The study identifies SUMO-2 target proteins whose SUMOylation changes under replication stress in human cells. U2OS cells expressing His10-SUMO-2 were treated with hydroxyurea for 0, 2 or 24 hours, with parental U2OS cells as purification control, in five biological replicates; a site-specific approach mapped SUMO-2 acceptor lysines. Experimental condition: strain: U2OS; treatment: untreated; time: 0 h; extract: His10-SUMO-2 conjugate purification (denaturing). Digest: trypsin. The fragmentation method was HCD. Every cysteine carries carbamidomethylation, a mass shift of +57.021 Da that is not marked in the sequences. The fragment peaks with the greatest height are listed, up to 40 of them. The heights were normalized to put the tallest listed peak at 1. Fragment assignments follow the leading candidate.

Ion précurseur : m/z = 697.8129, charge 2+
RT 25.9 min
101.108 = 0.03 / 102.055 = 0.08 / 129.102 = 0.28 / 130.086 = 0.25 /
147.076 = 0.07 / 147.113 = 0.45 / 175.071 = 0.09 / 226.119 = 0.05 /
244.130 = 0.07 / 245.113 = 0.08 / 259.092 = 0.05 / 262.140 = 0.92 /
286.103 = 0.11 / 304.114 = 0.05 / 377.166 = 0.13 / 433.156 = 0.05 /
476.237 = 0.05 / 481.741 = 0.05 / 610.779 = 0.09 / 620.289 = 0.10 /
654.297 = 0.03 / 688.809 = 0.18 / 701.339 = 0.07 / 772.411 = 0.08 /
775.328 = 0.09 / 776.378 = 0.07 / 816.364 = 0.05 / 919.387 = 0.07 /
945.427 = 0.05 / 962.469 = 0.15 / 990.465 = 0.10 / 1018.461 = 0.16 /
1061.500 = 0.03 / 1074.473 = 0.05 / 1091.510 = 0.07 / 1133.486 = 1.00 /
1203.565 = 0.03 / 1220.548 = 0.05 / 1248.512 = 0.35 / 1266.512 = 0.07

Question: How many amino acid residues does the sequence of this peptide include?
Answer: The peptide has 12 residues.

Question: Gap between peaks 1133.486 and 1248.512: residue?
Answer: Between the peaks lies a gap of 115.026, matching aspartate (D), for which the residue mass is 115.027.

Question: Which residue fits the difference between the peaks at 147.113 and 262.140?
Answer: The spacing comes out at 115.027. That corresponds to aspartate (D), residue mass 115.027.

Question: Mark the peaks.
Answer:
- 147.113: y1
- 262.140: y2
- 377.166: y3
- 476.237: y4
- 620.289: y6
- 962.469: y8
- 481.741: y8^2+
- 1091.510: y9
- 1220.548: y10
- 610.779: y10^2+
- 654.297: y11^2+
- 175.071: b2
- 304.114: b3
- 433.156: b4
- 919.387: b8
- 1018.461: b9
- 1133.486: b10
- 1248.512: b11
- 129.102: y1-H2O
- 130.086: y1-NH3
- 244.130: y2-H2O
- 245.113: y2-NH3
- 286.103: b3-H2O
- 147.076: a2
- 990.465: a9
- 688.809: precursor-H2O^2+
- 259.092: EE internal
- 101.108: imm(K)
- 102.055: imm(E)

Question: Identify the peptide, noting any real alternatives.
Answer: SSEEWRGSVDDK - almost certain, 99%

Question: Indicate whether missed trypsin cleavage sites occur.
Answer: Missed cleavage count: 1; located after R6.

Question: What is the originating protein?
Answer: Transcription factor 20 (TCF20, Q9UGU0), residues 1433 to 1444.